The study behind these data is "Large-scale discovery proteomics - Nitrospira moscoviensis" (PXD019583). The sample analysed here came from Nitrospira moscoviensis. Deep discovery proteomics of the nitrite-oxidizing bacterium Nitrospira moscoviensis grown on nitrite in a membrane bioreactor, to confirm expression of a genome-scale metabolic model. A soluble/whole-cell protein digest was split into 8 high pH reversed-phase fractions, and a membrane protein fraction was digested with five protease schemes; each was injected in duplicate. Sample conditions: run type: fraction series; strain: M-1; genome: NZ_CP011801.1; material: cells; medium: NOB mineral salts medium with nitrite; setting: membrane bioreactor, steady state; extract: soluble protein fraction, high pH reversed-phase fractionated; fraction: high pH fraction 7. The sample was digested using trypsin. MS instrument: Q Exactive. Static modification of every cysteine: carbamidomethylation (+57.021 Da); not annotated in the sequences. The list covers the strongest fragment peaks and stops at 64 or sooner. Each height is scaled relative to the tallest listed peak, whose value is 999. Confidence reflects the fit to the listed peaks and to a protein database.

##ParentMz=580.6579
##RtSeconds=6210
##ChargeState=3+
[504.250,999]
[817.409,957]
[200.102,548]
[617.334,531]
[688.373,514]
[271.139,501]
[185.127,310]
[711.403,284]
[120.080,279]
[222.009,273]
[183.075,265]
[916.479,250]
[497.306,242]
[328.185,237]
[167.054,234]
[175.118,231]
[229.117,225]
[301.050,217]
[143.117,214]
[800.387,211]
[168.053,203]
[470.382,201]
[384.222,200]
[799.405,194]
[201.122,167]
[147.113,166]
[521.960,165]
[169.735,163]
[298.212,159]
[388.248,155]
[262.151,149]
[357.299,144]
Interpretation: AQALLVDLVEALNQSR
Confidence in the match: 0.99
Other possibilities: nothing close
PTMs: none | Formula: C75H130N22O25 | Mass error: -3.4 ppm | Explained intensity: 75%
Fragment matches:
mz,ion
504.250,y4
817.409,y7
200.102,b2
617.334,y5
688.373,y6
271.139,b3
185.127,AL internal
711.403,b7
183.075,b2-NH3
916.479,y8
497.306,b5
328.185,LVD internal
175.118,y1
229.117,DL internal
800.387,y7-NH3
384.222,b4
799.405,y7-H2O
201.122,DL-CO internal
298.212,ALL internal
262.151,y2